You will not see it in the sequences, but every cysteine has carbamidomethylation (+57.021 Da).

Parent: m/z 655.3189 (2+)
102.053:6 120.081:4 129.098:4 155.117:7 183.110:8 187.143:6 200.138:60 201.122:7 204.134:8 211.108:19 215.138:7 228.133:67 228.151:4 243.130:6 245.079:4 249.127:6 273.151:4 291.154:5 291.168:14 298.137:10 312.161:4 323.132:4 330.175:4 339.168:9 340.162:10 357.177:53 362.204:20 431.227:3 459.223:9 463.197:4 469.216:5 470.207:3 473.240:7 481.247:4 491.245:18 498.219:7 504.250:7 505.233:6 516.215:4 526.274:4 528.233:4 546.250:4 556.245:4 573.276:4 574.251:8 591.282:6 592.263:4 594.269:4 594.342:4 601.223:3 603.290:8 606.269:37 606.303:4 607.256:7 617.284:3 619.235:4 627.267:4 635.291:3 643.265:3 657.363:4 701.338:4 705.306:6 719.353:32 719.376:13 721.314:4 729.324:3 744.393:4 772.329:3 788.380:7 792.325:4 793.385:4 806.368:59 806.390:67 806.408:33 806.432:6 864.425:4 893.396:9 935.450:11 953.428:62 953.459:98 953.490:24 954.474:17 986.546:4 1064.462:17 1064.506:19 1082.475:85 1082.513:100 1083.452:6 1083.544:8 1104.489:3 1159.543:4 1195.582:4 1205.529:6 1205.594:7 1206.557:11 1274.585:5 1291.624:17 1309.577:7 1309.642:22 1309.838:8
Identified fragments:
102.053 → imm E
120.081 → imm F
200.138 → a2+
201.122 → SI internal
204.134 → y2+
211.108 → b2-NH3+
228.133 → b2+
245.079 → DE internal
273.151 → y3-H2O+
291.168 → y3+
339.168 → b3-H2O+
357.177 → b3+
362.204 → y4+
473.240 → y5-H2O+
491.245 → y5+
504.250 → b4+
573.276 → b5-H2O+
574.251 → b5-NH3+
591.282 → b5+
606.269 → y6+
701.338 → y7-H2O+
719.353 → y7+
788.380 → y8-H2O+
806.390 → y8+
935.450 → y9-H2O+
953.459 → y9+
1064.506 → y10-H2O+
1082.513 → y10+
1195.582 → y11+
Peptide matches: {"NLEFSIDEASGK": 0.99}
PTMs: none
Monoisotopic mass: 1308.6198 Da
Error: +2.7 ppm
Explained intensity: 51%
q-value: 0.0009
Precursor neutral mass: 1308.623 Da
Stretches of unproven order: G11-K12

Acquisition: The sample is from Pseudomonas syringae. Secretome of Pseudomonas syringae pv. actinidiae biovar 3 was compared after 24 h in hrp-inducing minimal medium with or without kiwifruit or tomato leaf extract. The study asks how plant signals and temperature affect type III secretion and protein secretion. Digestion protease: trypsin. The instrument used was TripleTOF 5600.